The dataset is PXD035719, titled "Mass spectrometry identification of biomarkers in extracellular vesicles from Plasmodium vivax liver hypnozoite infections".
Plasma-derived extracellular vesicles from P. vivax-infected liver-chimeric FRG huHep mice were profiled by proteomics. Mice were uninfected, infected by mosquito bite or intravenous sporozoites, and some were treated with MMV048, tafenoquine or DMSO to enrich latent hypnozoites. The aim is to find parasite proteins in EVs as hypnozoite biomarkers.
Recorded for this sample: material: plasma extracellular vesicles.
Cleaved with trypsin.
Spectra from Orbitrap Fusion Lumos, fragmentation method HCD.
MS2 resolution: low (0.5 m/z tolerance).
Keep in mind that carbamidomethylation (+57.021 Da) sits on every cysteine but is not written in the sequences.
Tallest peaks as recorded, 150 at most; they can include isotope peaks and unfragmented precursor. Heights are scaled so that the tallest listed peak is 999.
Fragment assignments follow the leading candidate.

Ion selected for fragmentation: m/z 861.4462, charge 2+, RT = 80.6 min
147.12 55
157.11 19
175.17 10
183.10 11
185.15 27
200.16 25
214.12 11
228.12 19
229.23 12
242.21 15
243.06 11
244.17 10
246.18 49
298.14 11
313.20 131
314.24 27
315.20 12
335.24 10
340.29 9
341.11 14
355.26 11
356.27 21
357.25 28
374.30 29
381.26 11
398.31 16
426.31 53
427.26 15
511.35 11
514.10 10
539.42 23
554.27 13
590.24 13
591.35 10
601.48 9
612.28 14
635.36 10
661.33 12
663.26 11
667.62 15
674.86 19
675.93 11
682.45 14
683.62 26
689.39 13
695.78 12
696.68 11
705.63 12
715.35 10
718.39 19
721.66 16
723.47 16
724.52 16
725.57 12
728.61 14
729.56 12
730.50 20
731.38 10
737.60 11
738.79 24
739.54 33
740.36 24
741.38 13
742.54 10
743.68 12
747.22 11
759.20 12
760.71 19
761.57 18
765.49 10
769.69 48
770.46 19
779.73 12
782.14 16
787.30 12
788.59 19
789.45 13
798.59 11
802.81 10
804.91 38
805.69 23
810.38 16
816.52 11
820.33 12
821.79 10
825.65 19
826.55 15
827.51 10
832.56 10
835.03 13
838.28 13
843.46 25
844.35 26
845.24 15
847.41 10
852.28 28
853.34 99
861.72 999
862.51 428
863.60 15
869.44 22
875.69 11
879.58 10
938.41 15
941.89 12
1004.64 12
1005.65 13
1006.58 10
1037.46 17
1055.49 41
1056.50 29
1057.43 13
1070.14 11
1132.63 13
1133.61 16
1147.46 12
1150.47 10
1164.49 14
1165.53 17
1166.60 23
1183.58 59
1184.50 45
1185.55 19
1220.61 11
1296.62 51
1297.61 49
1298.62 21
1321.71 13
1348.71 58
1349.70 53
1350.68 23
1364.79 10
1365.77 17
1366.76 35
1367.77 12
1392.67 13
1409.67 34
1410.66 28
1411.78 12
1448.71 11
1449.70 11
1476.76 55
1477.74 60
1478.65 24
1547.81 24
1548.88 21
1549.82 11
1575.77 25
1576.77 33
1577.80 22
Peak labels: 147.12 (y1), 246.18 (y2), 374.30 (y3), 590.24 (y5), 718.39 (y6), 869.44 (y7), 1055.49 (y8), 1183.58 (y9), 1296.62 (y10), 1409.67 (y11), 769.69 (y12^2), 804.91 (y13^2), 185.15 (b2), 313.20 (b3), 426.31 (b4), 539.42 (b5), 1132.63 (b9), 1348.71 (b11), 1476.76 (b12), 1575.77 (b13), 356.27 (y3-H2O), 357.25 (y3-NH3), 1037.46 (y8-H2O), 1165.53 (y9-H2O), 1392.67 (y11-NH3), 157.11 (a2), 398.31 (a4), 511.35 (a5), 427.26 (b4 isotope), 1056.50 (y8 isotope), 1184.50 (y9 isotope), 1297.61 (y10 isotope), 1349.70 (b11 isotope), 1410.66 (y11 isotope), 1477.74 (b12 isotope)
Proposed peptide: IAQLLQWEQSEQVK with a sodium ion in place of a proton (+21.982 Da); the site is not settled
ID confidence: highly likely
Neutral mass: 1720.878 Da